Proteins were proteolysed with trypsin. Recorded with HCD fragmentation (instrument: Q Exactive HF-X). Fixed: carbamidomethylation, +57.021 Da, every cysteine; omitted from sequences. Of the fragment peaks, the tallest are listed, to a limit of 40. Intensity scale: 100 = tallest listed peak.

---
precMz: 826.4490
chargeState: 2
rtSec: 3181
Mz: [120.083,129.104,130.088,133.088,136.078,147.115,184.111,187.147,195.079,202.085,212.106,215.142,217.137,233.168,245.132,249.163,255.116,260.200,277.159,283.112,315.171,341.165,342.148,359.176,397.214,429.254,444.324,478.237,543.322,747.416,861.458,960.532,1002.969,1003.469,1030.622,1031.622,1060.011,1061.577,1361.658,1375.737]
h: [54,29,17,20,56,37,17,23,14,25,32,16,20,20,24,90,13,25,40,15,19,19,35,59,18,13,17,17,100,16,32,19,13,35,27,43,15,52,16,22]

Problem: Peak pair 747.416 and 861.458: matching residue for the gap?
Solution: A residue mass of 114.043, that of asparagine (N), matches the observed gap of 114.042.

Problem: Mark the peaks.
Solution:
147.115 → y1 +K
543.322 → y5
747.416 → y7 +GF
861.458 → y8 +N
960.532 → y9 +V
1061.577 → y10 +T
1375.737 → y13 +SNI
277.159 → b2 +YI
478.237 → b4 +SN
129.104 → y1-H2O
130.088 → y1-NH3
249.163 → a2
187.147 → int IT-CO
202.085 → int SN
215.142 → int IT
217.137 → int FP-CO
245.132 → int FP
315.171 → int ISN
359.176 → int GFPG
397.214 → int PGIE
120.083 → imm. F
136.078 → imm. Y

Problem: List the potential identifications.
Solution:
1) YISNITVNGFPGIEK - 98%